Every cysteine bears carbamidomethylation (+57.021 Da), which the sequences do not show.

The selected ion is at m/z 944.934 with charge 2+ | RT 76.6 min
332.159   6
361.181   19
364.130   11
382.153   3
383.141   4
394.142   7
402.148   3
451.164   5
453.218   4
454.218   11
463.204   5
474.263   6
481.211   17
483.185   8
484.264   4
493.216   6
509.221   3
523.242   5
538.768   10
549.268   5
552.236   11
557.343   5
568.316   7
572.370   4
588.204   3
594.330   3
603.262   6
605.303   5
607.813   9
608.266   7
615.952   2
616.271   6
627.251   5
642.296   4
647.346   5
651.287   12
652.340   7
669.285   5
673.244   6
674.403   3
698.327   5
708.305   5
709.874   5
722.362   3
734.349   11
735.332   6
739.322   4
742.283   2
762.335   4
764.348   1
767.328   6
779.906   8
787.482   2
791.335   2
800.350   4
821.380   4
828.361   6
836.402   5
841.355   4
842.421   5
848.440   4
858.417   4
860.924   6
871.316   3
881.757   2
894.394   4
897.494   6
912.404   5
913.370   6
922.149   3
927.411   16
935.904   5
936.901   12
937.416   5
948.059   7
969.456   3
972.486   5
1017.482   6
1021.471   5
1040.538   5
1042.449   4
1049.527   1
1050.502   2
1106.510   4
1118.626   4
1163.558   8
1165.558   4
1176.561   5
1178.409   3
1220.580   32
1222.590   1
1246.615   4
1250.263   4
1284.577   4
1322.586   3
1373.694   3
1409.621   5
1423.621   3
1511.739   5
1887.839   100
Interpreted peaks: 361.18 y3, 364.13 b3-H2O, 453.22 a4, 463.20 b4-H2O, 474.26 y4, 481.21 b4, 605.30 y5, 651.29 b6-H2O, 669.29 b6, 708.31 b7-H2O, 734.35 y6, 1042.45 b11, 1049.53 y9, 1163.56 y11, 1220.58 y12, 1284.58 b13
Match: MSYVSTGGGAMLEMLEGR, 0.99
Elemental formula: C78H129N21O27S3 | Explained intensity: 23% | Backbone bonds with an ion: 9 of 17 | Stretches of unproven order: M1-V4, S5-T6, A10-M11, E16-R18

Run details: This sample is of Flavobacterium johnsoniae origin. The sample: medium: CYE medium. The protein sample was treated with trypsin for digestion. The instrument used was timsTOF Pro.